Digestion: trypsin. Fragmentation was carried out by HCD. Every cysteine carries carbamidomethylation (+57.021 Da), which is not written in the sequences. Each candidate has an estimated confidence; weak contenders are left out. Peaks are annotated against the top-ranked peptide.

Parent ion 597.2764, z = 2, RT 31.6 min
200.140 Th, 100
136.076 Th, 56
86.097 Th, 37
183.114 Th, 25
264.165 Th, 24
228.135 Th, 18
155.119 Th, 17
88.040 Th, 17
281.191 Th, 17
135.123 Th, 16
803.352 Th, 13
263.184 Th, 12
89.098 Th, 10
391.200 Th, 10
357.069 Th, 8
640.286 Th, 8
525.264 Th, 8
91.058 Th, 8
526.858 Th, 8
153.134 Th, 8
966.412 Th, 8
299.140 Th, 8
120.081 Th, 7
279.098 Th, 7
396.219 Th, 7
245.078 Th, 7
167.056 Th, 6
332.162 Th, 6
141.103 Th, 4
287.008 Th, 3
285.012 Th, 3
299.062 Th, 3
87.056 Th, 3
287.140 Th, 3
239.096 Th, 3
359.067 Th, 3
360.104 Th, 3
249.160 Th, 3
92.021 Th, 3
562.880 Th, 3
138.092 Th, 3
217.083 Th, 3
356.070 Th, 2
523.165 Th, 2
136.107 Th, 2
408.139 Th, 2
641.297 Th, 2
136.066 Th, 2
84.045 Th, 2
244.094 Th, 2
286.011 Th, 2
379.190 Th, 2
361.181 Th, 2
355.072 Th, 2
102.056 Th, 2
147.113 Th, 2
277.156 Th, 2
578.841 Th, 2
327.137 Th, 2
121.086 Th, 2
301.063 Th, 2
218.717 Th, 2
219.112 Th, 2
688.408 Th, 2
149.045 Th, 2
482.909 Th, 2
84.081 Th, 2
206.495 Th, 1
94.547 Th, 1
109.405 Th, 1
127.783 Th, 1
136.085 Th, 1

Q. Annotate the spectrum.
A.
153.134 y1
281.191 y2
396.219 y3
525.264 y4
640.286 y5
803.352 y6
966.412 y7
228.135 b2
391.200 b3
135.123 y1-18
136.107 y1-17
263.184 y2-18
264.165 y2-17
379.190 y3-17
87.056 a1
200.140 a2
217.083 int. DE-28
244.094 int. DQ
245.078 int. DE
249.160 int. LY-28
277.156 int. LY
279.098 int. YD
299.140 int. YY-28
327.137 int. YY
360.104 int. DED
408.139 int. YDE
523.165 int. YDED
84.045 immonium E-18
86.097 immonium L/I
88.040 immonium D
102.056 immonium E
136.076 immonium Y

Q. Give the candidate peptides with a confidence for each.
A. NLYYDEDQK[+6.0201] (very high)